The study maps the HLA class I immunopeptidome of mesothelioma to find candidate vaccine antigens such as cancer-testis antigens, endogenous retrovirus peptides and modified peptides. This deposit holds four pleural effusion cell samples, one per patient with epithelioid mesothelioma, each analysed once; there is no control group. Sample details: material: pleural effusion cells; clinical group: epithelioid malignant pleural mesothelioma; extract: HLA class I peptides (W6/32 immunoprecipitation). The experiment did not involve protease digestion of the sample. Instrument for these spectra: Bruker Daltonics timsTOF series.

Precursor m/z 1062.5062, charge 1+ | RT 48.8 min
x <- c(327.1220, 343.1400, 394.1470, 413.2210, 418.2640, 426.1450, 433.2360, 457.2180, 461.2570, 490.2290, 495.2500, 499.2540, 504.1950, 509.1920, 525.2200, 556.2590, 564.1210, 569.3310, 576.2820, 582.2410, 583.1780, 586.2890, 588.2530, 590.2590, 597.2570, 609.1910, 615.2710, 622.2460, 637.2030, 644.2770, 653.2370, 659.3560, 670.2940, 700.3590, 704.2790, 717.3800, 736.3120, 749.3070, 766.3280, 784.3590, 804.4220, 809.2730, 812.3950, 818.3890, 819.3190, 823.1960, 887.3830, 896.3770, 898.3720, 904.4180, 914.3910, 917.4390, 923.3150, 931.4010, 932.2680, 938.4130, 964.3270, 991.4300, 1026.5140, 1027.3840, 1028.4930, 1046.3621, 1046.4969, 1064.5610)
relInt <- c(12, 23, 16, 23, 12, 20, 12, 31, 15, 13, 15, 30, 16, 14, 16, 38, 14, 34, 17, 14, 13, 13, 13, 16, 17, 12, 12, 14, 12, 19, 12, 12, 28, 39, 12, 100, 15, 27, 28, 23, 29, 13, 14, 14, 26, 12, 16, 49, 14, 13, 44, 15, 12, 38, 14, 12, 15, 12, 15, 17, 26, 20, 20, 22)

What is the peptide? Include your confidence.
EESPLNNFL (confidence 0.99)

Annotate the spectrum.
y6: 717.3800
y7: 804.4220
b5: 556.2590
b6: 670.2940
b7: 784.3590
b8: 931.4010
y4-17: 490.2290
y6-17: 700.3590
b7-18: 766.3280
b8-17: 914.3910
internal PLNNF: 586.2890

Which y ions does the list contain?
y6 and y7.